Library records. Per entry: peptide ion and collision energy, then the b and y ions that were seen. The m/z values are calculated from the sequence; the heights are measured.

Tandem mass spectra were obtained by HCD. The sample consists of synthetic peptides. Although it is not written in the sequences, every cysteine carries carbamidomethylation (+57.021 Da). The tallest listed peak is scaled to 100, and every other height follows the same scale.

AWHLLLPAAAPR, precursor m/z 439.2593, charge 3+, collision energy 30
175.119 7 y1
272.172 11 y2
291.672 100 y6^2
311.179 4 b5^2
343.209 13 y3
367.721 2 b6^2
395.183 19 b3
414.246 69 y4
416.247 9 b7^2
451.766 2 b8^2
461.298 2 y9^2
485.283 61 y5
508.267 32 b4
529.827 2 y10^2
571.329 3 b11^2
582.336 63 y6
621.351 45 b5
734.435 24 b6
902.525 2 b8

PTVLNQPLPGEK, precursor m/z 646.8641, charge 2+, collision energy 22
147.113 7 y1
199.108 27 b2
276.155 2 y2
298.176 33 b3
333.177 5 y3
411.260 31 b4
430.230 100 y4
525.303 19 b5
543.314 3 y5
547.814 9 y10^2
598.338 6 y11^2
640.366 88 y6
653.362 29 b6
750.414 5 b7
768.425 18 y7
863.499 46 b8
882.468 65 y8
960.551 1 b9
995.552 47 y9
1094.620 36 y10
1146.615 7 b11
1195.668 12 y11

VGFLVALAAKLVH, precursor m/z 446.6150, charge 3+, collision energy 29
156.077 83 y1
157.097 37 b2
255.145 16 y2
304.166 25 b3
319.703 8 y6^2
368.229 11 y3
376.245 23 y7^2
411.763 46 y8^2
417.250 13 b4
461.298 74 y9^2
496.324 17 y4
517.840 58 y10^2
567.361 41 y5
591.374 20 y11^2
591.884 12 b12^2
619.885 71 y12^2
638.398 55 y6
751.482 48 y7
822.520 100 y8
921.588 32 y9
1034.672 6 y10
1083.693 12 b11

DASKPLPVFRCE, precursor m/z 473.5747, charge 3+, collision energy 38
148.060 100 y1
187.071 20 b2
250.129 1 b5^2
274.103 3 b3
306.134 1 y4^2
306.671 1 b6^2
308.091 25 y2
355.198 3 b7^2
402.198 5 b4
404.195 11 y6^2
464.192 15 y3
499.251 14 b5
611.261 95 y4
612.335 29 b6
709.388 1 b7
710.329 41 y5
807.382 36 y6
920.466 2 y7
1017.519 10 y8

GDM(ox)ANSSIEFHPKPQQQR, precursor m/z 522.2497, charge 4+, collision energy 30
173.056 21 b2
175.119 7 y1
320.091 65 b3
328.677 19 y5^2
340.190 7 y8^3
389.212 28 y9^3
391.128 5 b4
432.227 9 y10^3
441.251 100 y7^2
469.921 18 y11^3
498.932 9 y12^3
509.781 63 y8^2
527.943 43 y13^3
565.957 23 y14^3
583.315 58 y9^2
589.636 9 y15^3
647.836 95 y10^2
656.347 67 y5
704.378 88 y11^2
747.894 97 y12^2
791.410 97 y13^2
848.432 27 y14^2
881.495 80 y7

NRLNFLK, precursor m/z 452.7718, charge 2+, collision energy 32
147.113 43 y1
249.643 6 b4^2
260.197 12 y2
261.158 1 y4^2
271.151 5 b2
323.177 5 b5^2
379.719 1 b6^2
384.235 4 b3
395.750 1 y6^2
407.265 3 y3
498.278 58 b4
521.308 2 y4
634.392 3 y5
645.347 100 b5
758.431 37 b6

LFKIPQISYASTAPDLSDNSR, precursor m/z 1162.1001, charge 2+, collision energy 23
261.160 4 b2
376.194 5 y3
389.255 28 b3
502.339 94 b4
578.253 3 y5
691.337 18 y6
727.450 3 b6
806.364 5 y7
840.534 15 b7
903.417 27 y8
911.434 25 y17^2
927.566 5 b8
967.976 14 y18^2
974.454 12 y9
1032.024 18 y19^2
1075.501 8 y10
1090.630 6 b9
1105.558 3 y20^2
1233.571 12 y12
1248.699 3 b11
1349.746 5 b12
1396.634 6 y13
1420.783 12 b13
1483.666 19 y14
1596.750 4 y15
1632.863 7 b15
1821.861 100 y17
1934.945 4 y18
1948.006 4 b18

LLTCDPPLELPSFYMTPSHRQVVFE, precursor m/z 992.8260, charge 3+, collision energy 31
227.175 24 b2
295.129 5 y2
328.223 13 b3
549.788 6 y9^2
600.312 2 y10^2
603.281 12 b5
665.832 2 y11^2
700.333 2 b6
747.364 2 y12^2
777.425 6 y6
912.941 13 y15^2
914.484 3 y7
969.483 10 y16^2
1001.516 3 y8
1034.004 4 y17^2
1039.513 3 b9
1090.546 3 y18^2
1098.569 39 y9
1139.072 17 y19^2
1152.597 4 b10
1178.577 7 b20^2
1187.599 100 y20^2
1199.617 11 y10
1245.112 2 y21^2
1330.657 9 y11
1493.721 8 y12
1640.789 2 y13
1824.874 25 y15
1937.958 3 y16